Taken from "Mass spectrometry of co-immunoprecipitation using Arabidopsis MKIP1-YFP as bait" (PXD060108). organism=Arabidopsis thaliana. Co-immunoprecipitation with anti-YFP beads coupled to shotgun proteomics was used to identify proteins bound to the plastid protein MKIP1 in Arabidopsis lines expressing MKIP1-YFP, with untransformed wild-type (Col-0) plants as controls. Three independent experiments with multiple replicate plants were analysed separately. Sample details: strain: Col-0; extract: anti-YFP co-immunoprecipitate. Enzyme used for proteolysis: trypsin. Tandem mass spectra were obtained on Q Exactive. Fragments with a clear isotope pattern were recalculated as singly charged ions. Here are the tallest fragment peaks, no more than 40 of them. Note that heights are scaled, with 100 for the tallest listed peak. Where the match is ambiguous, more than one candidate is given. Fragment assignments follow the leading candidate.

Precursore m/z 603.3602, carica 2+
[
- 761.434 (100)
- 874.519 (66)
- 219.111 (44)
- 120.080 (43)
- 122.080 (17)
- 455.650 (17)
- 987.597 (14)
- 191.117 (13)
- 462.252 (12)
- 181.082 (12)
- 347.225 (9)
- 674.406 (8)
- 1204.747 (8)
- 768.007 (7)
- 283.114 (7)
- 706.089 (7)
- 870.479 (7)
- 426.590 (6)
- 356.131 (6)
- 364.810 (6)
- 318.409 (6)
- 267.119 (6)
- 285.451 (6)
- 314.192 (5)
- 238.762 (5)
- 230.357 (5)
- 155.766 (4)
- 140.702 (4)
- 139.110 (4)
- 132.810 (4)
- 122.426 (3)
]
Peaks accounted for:
347.225	y3 +SLK
462.252	y4 +D
674.406	y6 +LV
761.434	y7 +S
874.519	y8 +L
987.597	y9 +I
219.111	b2 +FA
191.117	a2
120.080	immonium F
Rank 1: FAILSLVDSLK
Chance of being right: 99%
Formula: C57H96N12O16 | Monoisotopic mass: 1204.7067 Da | Error: -0.7 ppm | Intensity explained: 67% | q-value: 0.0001 | Measured neutral mass: 1204.706 Da